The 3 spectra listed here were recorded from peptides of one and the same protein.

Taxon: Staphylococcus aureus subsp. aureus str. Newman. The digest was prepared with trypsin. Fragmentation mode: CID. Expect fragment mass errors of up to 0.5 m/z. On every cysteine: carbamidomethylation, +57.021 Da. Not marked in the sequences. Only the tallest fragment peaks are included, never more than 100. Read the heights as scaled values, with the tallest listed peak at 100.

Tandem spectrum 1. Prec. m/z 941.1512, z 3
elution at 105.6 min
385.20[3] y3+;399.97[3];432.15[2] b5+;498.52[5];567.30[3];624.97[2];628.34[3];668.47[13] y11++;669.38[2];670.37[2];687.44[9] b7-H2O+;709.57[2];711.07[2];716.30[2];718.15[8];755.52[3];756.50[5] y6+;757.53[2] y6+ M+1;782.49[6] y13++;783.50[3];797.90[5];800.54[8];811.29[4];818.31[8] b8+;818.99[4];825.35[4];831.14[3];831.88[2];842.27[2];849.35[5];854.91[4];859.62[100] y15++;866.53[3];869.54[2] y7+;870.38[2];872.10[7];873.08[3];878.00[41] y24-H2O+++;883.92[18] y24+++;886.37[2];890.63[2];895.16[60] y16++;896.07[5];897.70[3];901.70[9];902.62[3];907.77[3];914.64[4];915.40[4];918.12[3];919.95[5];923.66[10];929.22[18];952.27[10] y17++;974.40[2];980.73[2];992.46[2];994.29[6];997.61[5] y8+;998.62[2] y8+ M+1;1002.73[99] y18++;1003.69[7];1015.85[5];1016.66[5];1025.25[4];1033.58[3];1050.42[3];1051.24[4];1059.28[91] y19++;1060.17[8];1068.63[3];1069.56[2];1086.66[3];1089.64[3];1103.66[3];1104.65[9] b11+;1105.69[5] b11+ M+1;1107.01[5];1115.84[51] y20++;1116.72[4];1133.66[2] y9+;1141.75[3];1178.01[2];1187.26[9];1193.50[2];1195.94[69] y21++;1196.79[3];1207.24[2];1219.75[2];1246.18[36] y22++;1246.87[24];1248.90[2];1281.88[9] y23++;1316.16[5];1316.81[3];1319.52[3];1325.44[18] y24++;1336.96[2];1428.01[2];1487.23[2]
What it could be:
* TASATCLLTNAPGEVSDK[Label:13C(6)15N(2)]QLEELSLR[Label:13C(6)15N(4)] (almost certain, 99%)

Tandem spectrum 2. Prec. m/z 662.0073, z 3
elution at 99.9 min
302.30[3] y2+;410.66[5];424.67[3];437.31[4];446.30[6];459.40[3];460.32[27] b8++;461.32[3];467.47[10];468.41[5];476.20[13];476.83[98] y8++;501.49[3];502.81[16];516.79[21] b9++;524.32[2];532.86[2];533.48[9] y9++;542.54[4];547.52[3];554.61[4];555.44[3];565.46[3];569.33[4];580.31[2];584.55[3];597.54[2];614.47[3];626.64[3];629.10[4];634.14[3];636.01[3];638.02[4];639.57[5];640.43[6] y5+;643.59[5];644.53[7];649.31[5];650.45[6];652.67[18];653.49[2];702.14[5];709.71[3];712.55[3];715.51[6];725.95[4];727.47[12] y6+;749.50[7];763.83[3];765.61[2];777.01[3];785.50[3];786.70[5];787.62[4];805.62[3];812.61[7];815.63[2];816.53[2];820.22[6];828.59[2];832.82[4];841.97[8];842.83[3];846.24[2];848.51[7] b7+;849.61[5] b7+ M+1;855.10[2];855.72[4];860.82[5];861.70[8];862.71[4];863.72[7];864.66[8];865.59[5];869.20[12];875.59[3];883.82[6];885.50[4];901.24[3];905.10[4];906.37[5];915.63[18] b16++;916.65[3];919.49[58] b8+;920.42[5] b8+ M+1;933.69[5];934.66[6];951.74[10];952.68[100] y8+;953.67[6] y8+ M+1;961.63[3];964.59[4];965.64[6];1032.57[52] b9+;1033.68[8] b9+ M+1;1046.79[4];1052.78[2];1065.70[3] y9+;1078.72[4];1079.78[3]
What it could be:
* VHDGEFYALPQSPQLFK[Label:13C(6)15N(2)] (almost certain, 99%)

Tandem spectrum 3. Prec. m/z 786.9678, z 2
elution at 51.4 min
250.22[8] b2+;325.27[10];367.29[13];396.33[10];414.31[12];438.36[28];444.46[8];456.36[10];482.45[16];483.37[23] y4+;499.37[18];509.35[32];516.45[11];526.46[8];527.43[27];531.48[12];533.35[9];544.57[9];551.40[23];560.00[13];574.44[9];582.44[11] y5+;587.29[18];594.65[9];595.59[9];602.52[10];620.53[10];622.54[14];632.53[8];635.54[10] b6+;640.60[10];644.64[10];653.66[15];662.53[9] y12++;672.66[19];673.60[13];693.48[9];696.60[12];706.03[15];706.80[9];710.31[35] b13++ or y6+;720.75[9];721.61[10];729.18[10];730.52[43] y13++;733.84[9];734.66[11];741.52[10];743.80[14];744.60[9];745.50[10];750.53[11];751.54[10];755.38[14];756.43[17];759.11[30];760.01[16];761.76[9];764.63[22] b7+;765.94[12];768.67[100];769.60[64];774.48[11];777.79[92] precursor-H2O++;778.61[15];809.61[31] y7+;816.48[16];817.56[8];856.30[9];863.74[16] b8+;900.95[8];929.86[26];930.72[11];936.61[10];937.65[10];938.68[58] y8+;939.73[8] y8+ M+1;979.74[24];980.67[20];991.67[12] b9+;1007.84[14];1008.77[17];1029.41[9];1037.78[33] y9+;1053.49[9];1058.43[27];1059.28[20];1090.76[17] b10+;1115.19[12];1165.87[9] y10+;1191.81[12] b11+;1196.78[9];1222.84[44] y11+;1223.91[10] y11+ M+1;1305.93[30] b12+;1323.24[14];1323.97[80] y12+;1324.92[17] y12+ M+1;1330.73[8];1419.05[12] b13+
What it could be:
* IK[Label:13C(6)15N(2)]TGQVEVQVTNIK[Label:13C(6)15N(2)] (almost certain, 99%)

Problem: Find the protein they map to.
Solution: Aspartate--tRNA ligase (aspS, A6QHH2).

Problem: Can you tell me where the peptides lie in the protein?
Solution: IKTGQVEVQVTNIK (90-103), VHDGEFYALPQSPQLFK (188-204), TASATCLLTNAPGEVSDKQLEELSLR (560-585).

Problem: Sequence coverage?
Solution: The protein has 588 residues and they cover 57 of them (10%).